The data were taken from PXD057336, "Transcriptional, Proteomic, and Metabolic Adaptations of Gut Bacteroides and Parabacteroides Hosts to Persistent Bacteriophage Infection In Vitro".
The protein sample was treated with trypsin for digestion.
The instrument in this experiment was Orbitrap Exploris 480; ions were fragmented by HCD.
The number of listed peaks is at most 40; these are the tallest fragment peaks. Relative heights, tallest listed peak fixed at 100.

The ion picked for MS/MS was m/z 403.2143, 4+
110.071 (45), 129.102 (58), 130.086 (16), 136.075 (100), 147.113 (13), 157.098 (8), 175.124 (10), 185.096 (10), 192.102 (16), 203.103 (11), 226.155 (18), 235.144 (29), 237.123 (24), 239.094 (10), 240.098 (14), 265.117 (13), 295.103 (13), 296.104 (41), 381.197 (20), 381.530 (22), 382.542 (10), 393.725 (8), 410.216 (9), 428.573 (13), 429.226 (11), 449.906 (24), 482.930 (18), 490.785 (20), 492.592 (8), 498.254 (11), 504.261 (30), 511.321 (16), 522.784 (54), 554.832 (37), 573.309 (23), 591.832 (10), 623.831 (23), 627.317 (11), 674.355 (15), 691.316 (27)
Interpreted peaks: 136.075 imm. Y; 522.784 y9(2+); 504.261 y13(3+); 235.144 a2; 691.316 y6; 449.906 y12(3+); 623.831 y11(2+); 573.309 y10(2+); 490.785 y9-CH4SO(2+); 674.355 y12(2+); 627.317 y6-CH4SO; 591.832 y11-CH4SO(2+); 382.542 y10(3+); 410.216 y7(2+)
Best match: VYTTTPKKPNSAM(ox)R (very high, 99%)
Modified residues: oxidation on M13 | Intensity explained: 44% | Bonds covered: 7 of 13 | Residues the ladder does not order: P6-K7, P9-R14